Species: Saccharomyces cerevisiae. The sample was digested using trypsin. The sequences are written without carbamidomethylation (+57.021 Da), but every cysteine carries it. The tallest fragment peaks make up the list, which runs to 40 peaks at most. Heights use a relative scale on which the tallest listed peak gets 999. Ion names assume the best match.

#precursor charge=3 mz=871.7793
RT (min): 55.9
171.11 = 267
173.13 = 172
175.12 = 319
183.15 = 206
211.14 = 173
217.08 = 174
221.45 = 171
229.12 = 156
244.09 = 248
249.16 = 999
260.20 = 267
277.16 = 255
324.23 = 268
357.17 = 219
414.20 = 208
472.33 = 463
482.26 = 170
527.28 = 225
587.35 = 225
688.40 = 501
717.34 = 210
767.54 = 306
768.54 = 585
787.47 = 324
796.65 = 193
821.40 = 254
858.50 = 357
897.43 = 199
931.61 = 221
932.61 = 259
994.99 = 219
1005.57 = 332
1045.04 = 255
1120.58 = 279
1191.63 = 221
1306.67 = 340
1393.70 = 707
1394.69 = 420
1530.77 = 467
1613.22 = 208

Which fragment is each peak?
171.11 -> b2, 175.12 -> y1, 217.08 -> int(ES), 229.12 -> int(VE), 244.09 -> int(EN), 414.20 -> b4, 472.33 -> y4, 527.28 -> b5, 587.35 -> y5, 688.40 -> y6, 787.47 -> y7, 821.40 -> y15-NH3(2+), 858.50 -> y8, 1005.57 -> y9, 1120.58 -> y10, 1191.63 -> y11, 1306.67 -> y12, 1393.70 -> y13, 1530.77 -> y14

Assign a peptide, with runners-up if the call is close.
AVENLVESIQHSDADFAVTDLLAR
Posterior probability: 0.99

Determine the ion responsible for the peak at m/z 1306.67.
The ion y12 accounts for m/z 1306.67: the last 12 residues (DADFAVTDLLAR), charge 1+.

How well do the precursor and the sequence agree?
The error is +3.0 ppm, given a calculated m/z of 871.7767.

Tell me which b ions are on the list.
b2, b4 and b5.